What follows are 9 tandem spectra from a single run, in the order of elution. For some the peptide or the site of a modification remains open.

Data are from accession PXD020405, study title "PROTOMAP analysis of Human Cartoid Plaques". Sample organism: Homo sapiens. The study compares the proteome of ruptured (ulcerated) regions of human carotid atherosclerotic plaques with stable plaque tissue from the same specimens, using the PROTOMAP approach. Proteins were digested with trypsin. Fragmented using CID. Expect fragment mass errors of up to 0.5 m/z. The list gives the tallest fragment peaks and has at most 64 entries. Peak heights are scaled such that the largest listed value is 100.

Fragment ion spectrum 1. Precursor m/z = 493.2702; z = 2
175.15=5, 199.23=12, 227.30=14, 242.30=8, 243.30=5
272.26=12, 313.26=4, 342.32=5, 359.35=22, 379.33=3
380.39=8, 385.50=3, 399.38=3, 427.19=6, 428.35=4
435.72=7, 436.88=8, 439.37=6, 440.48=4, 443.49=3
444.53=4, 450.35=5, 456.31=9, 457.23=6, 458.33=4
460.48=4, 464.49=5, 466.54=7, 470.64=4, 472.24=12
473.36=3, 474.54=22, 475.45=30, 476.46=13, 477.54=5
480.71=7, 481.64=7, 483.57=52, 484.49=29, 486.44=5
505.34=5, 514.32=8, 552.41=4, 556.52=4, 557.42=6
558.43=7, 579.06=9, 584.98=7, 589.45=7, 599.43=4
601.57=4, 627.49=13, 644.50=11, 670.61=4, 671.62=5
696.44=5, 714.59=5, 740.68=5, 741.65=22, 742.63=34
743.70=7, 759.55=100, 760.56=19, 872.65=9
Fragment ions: y1 = 175.15 | a2 = 199.23 | b2 = 227.30 | y2 = 272.26 | y3 = 359.35 | y6(2+) = 380.39 | y7(2+) = 436.88 | b4 = 514.32 | a5 = 599.43 | b5 = 627.49 | y5 = 644.50 | b6-H2O = 696.44 | b6 = 714.59 | y6 = 759.55 | y6+i = 760.56 | y7 = 872.65
Call: ILDD[+57.0215]LSPR, more likely than not; else ILD[+57.0215]DLSPR, less likely

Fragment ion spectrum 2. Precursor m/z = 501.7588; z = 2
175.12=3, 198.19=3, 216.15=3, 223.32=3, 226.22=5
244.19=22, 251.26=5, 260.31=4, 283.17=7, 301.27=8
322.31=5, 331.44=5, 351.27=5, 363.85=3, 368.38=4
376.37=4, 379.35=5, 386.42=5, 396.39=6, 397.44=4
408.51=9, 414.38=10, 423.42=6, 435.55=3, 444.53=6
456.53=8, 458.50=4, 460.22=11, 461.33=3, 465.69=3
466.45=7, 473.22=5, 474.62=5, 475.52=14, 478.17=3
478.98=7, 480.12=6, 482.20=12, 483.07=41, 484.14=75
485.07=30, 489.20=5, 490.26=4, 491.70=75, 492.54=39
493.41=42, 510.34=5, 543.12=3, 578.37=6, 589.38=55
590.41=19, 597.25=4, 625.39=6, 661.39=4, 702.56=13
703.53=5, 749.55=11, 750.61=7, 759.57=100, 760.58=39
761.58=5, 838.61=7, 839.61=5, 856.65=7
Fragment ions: a2 = 216.15 | b2-H2O = 226.22 | b2 = 244.19 | y2 = 260.31 | b3-H2O = 283.17 | b3 = 301.27 | y3 = 331.44 | b4-H2O = 396.39 | b4 = 414.38 | y4 = 460.22 | y4+i = 461.33 | y5 = 589.38 | y5+i = 590.41 | y6 = 702.56 | y6+i = 703.53 | y7 = 759.57 | y7+i = 760.58 | b8-H2O = 838.61 | b8 = 856.65
Call: NQ[+0.9840]GIEEALK, about even; else N[+0.9840]QGIEEALK, about even
Species: Homo sapiens

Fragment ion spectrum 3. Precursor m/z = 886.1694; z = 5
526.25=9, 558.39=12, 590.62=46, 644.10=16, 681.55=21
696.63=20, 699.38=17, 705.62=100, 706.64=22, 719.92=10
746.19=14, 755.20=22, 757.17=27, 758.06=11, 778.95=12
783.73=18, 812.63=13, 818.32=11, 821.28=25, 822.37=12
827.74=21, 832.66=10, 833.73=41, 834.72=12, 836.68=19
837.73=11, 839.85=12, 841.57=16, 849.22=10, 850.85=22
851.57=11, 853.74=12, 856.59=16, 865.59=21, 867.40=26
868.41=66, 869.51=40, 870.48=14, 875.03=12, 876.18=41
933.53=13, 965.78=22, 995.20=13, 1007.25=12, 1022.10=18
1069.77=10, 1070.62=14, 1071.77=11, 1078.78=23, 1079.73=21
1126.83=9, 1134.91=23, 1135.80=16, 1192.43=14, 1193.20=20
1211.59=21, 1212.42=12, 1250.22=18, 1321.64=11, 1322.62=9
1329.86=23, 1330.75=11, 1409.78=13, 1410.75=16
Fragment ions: y6 = 699.38 | y13(2+) = 705.62 | y8-H2O = 867.40 | y8-NH3 = 868.41 | y8-NH3+i = 869.51 | b19(2+) = 1078.78 | b20(2+) = 1134.91 | b21(2+) = 1192.43 | b23(2+) = 1329.86 | y13 = 1410.75
Call: IGDTC[+57.0215]DNNQDIDEDGHQNNLDNC[+57.0215]PYVPN[+0.9840]ANQADHDKDGK, less likely; else IGDTC[+57.0215]DNNQDIDEDGHQNNLDNC[+57.0215]PYVPNAN[+0.9840]QADHDKDGK, less likely; else IGDTC[+57.0215]DNNQDIDEDGHQNNLDNC[+57.0215]PYVPNANQADHDKDGK with an M+1 precursor, less likely; else IGDTC[+57.0215]DNN[+0.9840]QDIDEDGHQNNLDNC[+57.0215]PYVPNANQADHDKDGK, less likely

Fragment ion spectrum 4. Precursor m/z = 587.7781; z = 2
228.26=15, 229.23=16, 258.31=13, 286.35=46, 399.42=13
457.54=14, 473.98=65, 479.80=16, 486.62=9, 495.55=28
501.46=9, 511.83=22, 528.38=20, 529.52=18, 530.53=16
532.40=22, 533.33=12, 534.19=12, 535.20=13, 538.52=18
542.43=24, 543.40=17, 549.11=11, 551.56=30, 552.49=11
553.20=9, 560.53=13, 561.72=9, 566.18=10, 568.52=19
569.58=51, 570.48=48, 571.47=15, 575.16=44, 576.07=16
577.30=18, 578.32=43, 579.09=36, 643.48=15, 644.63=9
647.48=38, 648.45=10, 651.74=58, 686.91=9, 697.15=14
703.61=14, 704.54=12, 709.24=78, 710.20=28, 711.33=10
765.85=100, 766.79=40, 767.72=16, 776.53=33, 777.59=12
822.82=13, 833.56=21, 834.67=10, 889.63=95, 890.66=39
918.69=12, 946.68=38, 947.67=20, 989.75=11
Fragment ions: b2 = 229.23 | y7(2+) = 473.98 | b4 = 528.38 | y4 = 532.40 | y8(2+) = 538.52 | b5 = 643.48 | y5 = 647.48 | y5+i = 648.45 | y6 = 833.56 | y6+i = 834.67 | y7 = 946.68 | y7+i = 947.67
Call: VELE[+57.0215]DWNGR, less likely; else VE[+57.0215]LEDWNGR, less likely

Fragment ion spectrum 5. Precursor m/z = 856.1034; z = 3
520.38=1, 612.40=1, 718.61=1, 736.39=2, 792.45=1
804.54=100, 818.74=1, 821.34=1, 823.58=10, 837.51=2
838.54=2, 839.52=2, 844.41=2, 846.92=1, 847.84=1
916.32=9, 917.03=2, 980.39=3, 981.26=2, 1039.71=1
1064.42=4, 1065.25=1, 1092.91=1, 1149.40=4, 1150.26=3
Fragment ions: no ion series assigned
Call: not identified

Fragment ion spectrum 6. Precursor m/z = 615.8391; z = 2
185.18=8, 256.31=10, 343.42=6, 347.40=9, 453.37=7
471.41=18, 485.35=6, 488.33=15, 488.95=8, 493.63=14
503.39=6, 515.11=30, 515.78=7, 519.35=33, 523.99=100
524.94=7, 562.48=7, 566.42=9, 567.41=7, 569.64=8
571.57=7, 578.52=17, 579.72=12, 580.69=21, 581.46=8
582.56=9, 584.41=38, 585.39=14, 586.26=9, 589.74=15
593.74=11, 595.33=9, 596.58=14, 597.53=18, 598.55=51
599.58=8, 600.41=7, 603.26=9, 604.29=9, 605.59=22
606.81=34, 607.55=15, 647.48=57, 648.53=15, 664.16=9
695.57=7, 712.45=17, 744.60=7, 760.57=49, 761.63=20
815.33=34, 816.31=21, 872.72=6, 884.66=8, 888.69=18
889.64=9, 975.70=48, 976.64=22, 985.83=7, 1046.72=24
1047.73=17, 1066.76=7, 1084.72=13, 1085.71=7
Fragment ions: b2 = 185.18 | b3 = 256.31 | b4 = 343.42 | y3 = 347.40 | b5-H2O = 453.37 | b5 = 471.41 | y8(2+) = 488.33 | y9-H2O(2+) = 515.11 | y4 = 519.35 | y9(2+) = 523.99 | b6-H2O = 566.42 | y10-H2O(2+) = 571.57 | y10(2+) = 580.69 | b6 = 584.41 | b6+i = 585.39 | parent-H2O(2+) = 606.81 | y5 = 647.48 | y5+i = 648.53 | b7-NH3 = 695.57 | b7 = 712.45 | y6 = 760.57 | y6+i = 761.63 | b8 = 884.66 | y7 = 888.69 | y7+i = 889.64 | y8 = 975.70 | y8+i = 976.64 | y9 = 1046.72 | y9+i = 1047.73 | b10-H2O = 1066.76 | b10 = 1084.72 | b10+i = 1085.71
Call: ALASQLQD[+57.0215]SLK, highly likely
Mass error: +1.7 ppm
Species: Homo sapiens

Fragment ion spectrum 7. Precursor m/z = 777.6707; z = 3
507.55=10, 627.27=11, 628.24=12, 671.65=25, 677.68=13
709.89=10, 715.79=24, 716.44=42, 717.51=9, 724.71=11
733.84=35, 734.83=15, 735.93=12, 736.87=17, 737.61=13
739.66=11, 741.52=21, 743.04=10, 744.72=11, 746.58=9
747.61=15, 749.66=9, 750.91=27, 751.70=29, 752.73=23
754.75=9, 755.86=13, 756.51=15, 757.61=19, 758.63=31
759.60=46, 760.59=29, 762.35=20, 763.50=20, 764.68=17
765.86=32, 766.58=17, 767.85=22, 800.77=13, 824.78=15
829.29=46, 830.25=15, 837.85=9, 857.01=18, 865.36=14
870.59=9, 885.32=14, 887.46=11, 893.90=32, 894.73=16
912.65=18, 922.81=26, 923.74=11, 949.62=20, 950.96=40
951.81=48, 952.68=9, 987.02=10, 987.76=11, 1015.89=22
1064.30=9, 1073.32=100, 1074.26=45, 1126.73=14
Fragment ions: b14(2+) or y19(3+) = 758.63 | y14(2+) = 829.29 | y15(2+) = 893.90 | y7 = 912.65 | y16(2+) = 950.96 | y18(2+) = 1073.32
Call: GEDEDEVSEAQETPDH[+57.0215]AIFR, less likely; else GEDEDEVSEAQETPD[+57.0215]HAIFR, less likely

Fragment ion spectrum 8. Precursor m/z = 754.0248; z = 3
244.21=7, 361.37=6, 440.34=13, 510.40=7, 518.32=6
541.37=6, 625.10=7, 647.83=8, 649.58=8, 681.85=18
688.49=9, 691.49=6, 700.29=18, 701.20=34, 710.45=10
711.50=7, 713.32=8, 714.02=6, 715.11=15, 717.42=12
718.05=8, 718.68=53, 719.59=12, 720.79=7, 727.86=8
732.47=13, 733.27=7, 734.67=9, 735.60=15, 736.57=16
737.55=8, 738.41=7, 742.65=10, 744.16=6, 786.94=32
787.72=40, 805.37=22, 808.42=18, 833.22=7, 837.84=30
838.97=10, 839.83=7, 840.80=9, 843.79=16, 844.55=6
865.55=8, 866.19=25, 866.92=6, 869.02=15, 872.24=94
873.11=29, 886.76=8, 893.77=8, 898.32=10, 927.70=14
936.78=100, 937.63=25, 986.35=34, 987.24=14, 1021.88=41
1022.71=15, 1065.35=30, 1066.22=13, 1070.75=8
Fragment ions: b5 = 518.32 | y10(2+) = 541.37 | y12(2+) = 649.58 | b7 = 688.49 | y13(2+) = 700.29 | y20(3+) = 710.45 | y14(2+) = 786.94 | y15(2+) = 843.79 | y16(2+) = 872.24 | y17(2+) = 936.78 | y18(2+) = 986.35 | y19(2+) = 1021.88 | y20(2+) = 1065.35
Call: MSAVEGIC[+71.0371]TSESPVIDHQGTK, more likely than not

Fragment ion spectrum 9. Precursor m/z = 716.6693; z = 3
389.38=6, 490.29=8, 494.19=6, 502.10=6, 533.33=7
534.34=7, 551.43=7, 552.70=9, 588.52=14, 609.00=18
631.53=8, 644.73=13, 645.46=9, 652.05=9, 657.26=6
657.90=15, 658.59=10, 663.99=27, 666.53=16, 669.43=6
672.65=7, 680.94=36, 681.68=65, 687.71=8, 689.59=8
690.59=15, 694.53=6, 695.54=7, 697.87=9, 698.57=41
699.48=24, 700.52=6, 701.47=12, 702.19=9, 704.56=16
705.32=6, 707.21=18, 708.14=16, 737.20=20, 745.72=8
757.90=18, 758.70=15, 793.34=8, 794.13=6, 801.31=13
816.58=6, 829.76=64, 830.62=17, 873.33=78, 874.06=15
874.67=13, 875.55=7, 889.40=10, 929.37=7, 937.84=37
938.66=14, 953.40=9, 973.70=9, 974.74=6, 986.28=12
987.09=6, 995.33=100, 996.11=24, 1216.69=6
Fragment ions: b5 = 490.29 | y10(2+) = 552.70 | y11(2+) = 588.52 | y12(2+) = 644.73 | y13(2+) = 701.47 | y14(2+) or b15(2+) = 737.20 | y15(2+) = 801.31 | y16(2+) = 829.76 | y17(2+) or b18(2+) = 873.33 | b19(2+) or y18(2+) = 937.84 | y19(2+) = 995.33
Call: SADESGQ[+0.9840]ALLAAGHYASDEVR, more likely than not; else SADESGQALLAAGHYASDEVR with an M+1 precursor, less likely
Species: Homo sapiens